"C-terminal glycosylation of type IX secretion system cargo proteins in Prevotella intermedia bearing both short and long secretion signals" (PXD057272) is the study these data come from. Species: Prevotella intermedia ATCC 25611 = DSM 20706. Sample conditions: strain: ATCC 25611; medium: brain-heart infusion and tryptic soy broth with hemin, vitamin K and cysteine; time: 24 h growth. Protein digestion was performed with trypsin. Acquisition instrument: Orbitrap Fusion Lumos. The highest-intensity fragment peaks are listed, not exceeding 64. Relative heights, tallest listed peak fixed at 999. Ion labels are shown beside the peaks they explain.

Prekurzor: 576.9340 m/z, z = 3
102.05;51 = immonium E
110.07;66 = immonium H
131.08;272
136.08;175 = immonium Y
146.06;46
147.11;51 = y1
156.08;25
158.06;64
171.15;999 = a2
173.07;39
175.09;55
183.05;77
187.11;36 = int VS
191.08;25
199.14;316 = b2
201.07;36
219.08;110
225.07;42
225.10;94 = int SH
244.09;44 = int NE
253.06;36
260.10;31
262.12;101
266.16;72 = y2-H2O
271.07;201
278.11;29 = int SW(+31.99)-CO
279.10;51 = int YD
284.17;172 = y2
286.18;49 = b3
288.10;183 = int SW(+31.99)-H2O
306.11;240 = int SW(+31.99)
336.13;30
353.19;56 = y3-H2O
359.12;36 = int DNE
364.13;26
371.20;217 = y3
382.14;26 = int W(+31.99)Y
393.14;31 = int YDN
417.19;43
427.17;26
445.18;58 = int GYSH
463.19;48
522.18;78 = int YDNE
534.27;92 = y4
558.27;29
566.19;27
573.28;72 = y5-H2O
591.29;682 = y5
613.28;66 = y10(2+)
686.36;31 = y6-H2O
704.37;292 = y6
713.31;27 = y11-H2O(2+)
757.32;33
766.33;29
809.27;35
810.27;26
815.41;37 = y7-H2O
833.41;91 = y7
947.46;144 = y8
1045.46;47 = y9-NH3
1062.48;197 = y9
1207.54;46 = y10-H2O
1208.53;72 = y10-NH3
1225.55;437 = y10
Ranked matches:
1. VVSW(+31.99)YDNEIGYSHK - 0.90
Chemical formula: C78H109N19O26; Precursor mass error: +0.6 ppm; Intensity explained: 78%; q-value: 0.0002